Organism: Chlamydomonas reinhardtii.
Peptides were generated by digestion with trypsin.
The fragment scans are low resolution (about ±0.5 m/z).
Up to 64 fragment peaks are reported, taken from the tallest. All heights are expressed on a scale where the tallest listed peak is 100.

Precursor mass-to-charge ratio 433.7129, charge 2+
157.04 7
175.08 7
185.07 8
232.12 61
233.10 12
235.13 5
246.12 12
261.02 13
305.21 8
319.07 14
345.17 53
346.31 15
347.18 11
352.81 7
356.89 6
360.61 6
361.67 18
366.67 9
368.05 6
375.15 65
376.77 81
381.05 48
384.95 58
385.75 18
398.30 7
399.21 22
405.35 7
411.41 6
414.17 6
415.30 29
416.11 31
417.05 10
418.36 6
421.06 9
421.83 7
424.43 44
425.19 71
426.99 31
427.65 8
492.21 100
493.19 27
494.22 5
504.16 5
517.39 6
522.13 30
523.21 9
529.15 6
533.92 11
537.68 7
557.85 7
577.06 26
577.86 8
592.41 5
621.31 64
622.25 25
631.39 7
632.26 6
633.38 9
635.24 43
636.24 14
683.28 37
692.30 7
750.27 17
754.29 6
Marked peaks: 175.08 y1 +R, 232.12 y2 +G, 345.17 y3 +I, 492.21 y4 +F, 621.31 y5 +E, 376.77 y6^2+ +M, 405.35 y7^2+ +G, 246.12 b3 +GGM, 375.15 b4 +E, 522.13 b5 +F, 635.24 b6 +I, 692.30 b7 +G, 157.04 y1-18, 504.16 b5-18, 424.43 precursor-18^2+, 493.19 y4 isotope, 523.21 b5 isotope, 622.25 y5 isotope, 636.24 b6 isotope
Best match: GGMEFIGR
Confidence: very high
Modifications: none
Elemental formula: C37H59N11O11S
Calculated mass: 865.4116 Da
Precursor mass error: -0.4 ppm
Share of listed intensity explained: 50%
Protein: Mitochondrial ribosomal protein S17 (CHLRE_07g337800v5, A0A2K3DKB4)
Protein positions: 2-9
Protein's organism: Chlamydomonas reinhardtii
Order not fixed by the main ion series: none